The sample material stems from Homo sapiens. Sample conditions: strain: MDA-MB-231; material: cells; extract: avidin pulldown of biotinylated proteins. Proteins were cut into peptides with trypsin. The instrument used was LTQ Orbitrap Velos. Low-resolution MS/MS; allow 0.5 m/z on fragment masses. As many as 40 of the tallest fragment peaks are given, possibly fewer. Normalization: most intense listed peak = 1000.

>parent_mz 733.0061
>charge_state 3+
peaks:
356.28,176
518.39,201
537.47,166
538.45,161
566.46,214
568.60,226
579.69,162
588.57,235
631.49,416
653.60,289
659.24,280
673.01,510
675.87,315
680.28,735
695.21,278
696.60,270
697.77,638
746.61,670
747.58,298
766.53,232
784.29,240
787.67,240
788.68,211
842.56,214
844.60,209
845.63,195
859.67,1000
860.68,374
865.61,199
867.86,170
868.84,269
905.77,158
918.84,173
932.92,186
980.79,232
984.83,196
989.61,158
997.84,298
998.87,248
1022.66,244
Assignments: y(4) = 518.39 | y(5) +L = 631.49 | y(6) +D = 746.61 | y(7) +L = 859.67 | y(8) +Y = 1022.66 | y(11) 2+ +EEN = 697.77 | y(16) 2+ = 984.83 | b(10) 2+ = 588.57 | b(13) 2+ +YLD = 784.29 | y(7)-NH3 = 842.56 | y(6) M+1 = 747.58 | y(7) M+1 = 860.68
ID: [Carbamidomethyl]-GDSKKDDEENYLDLFSHK
Probability correct: 0.20
Other contenders: GDSKKDD[Carbamidomethyl]EENYLDLFSHK, probability 0.15; GD[Carbamidomethyl]SKKDDEENYLDLFSHK, probability 0.15; GDSKKD[Carbamidomethyl]DEENYLDLFSHK, probability 0.10; something else, probability 0.40
The doubt is over which residue is modified.
Neutral mass: 2195.996 Da